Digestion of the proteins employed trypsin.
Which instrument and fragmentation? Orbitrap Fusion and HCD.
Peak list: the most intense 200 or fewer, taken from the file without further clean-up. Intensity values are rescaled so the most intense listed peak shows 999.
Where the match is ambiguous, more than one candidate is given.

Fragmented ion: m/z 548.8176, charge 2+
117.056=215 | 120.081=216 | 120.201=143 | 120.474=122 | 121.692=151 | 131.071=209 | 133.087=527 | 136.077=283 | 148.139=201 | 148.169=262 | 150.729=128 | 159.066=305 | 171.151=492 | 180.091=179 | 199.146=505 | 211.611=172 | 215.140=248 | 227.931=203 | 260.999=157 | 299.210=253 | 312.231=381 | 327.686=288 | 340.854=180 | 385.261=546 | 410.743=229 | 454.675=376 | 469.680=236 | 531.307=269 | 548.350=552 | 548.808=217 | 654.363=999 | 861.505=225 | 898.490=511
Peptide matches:
1) VVLMPGDPLR, probability 0.90
Calculated mass: 1095.6111 Da
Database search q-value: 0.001
Fragment matches: 385.261: y3 | 654.363: y6 | 327.686: y6^2 | 898.490: y8 | 199.146: b2 | 312.231: b3 | 171.151: a2